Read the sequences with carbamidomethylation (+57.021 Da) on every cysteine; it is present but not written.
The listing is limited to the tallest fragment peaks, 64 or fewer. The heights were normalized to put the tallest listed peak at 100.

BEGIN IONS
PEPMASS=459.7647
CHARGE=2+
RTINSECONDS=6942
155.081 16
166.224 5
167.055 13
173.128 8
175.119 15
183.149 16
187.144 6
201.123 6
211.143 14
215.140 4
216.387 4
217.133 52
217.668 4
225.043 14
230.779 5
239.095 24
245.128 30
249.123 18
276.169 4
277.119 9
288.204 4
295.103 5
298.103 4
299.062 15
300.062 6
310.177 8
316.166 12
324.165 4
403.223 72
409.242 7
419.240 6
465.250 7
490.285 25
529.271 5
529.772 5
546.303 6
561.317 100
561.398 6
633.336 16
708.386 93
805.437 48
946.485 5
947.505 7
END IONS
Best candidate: IPFAAMLR
Assignment confidence: confident
Modifications: none
Molecular formula: C43H71N11O9S
Calculated mass: 917.5157 Da
Precursor mass error: -0.9 ppm
Explained intensity: 66%
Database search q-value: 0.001
From protein: Na(+)/H(+) antiporter (napA2, O67072)
Species: Aquifex aeolicus
Measured neutral mass: 917.515 Da
Order taken from the database: none
Ions assigned:
mz,ion
175.119,y_1
288.204,y_2
419.240,y_3
490.285,y_4
561.317,y_5
708.386,y_6
805.437,y_7
403.223,y_7^2
211.143,b_2
183.149,a_2
217.133,internal PF-28
245.128,internal PF
316.166,internal PFA

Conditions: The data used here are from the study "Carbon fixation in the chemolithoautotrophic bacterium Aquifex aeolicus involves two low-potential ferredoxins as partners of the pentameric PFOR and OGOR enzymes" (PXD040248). Source species: Aquifex aeolicus. Sample conditions: strain: VF5; material: cells; medium: SME mineral medium with thiosulfate under H2/CO2; time: late exponential phase; extract: total protein extract (5% SDS), S-Trap digestion. The proteins underwent trypsin digestion. Acquired on Q Exactive with HCD.